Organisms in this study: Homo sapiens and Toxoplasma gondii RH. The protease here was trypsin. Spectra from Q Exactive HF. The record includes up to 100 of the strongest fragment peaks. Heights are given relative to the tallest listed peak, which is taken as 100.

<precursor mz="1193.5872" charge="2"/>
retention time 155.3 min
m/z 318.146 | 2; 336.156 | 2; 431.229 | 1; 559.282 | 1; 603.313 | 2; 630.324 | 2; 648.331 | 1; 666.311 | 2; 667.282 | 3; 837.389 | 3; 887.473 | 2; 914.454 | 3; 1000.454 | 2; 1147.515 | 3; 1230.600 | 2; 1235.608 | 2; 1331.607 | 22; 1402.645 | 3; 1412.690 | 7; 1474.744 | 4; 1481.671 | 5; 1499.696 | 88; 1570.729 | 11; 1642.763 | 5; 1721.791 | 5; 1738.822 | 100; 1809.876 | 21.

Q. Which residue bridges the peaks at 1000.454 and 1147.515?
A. A gap of 147.061 fits phenylalanine (F), residue mass 147.068.

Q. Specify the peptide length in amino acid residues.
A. 23 residues in total.

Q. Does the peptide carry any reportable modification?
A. Yes, the peptide bears carbamidomethylation on C22.

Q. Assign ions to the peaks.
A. 667.282 [y6] | 837.389 [y8] | 1000.454 [y9] | 1147.515 [y10] | 1331.607 [y12] | 666.311 [y12++] | 1402.645 [y13] | 1499.696 [y14] | 1570.729 [y15] | 1738.822 [y17] | 1809.876 [y18] | 336.156 [b3] | 648.331 [b6] | 887.473 [b9] | 1481.671 [y14-H2O] | 1721.791 [y17-NH3] | 318.146 [b3-H2O] | 431.229 [b4-H2O] | 559.282 [b5-H2O] | 630.324 [b6-H2O]

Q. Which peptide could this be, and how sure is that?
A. YATLQAPAAPAPSFYGITSSGC[+57.0215]R, probability 0.99

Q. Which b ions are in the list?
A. b3, b6 and b9.

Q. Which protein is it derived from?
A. Rhoptry neck protein RON5 (TGRH88_050950, A0A7J6JVV9, Toxoplasma gondii), residues 682 to 704.

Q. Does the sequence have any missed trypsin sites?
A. Zero.